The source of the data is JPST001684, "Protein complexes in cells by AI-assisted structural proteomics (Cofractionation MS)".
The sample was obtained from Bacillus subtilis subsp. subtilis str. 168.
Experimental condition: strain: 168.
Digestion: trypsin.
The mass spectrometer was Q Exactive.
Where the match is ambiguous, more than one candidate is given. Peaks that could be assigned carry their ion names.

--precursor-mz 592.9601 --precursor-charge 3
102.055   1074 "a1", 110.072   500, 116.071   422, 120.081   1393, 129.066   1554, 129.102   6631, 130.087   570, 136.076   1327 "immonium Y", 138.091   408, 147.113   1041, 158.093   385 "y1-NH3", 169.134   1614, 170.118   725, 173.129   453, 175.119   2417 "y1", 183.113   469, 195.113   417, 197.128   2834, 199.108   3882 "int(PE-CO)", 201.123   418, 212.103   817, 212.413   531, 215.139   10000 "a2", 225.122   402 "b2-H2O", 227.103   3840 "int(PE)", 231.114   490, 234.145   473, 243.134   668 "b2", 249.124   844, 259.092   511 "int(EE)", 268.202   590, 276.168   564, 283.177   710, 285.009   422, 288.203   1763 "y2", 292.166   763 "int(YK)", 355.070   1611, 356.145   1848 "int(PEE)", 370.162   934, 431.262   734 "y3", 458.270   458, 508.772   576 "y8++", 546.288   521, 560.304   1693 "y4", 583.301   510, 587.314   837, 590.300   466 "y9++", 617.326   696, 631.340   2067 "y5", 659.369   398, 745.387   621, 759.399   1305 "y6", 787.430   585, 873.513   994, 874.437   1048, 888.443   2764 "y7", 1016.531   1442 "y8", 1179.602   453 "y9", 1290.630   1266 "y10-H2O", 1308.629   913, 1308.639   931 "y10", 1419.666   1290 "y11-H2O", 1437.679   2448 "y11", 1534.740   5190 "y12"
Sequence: EIPEEYKEQAEE(me)LR, 85%; something unlisted, 15%
Mods: methylation on E12
Molecular formula: C77H121N19O29
Monoisotopic mass: 1775.8578 Da
Error: +0.4 ppm
Backbone bonds with an ion: 12 of 13
Source protein: Elongation factor G (fusA, P80868)
Taxon: Bacillus subtilis
Order not fixed by the main ion series: E1-I2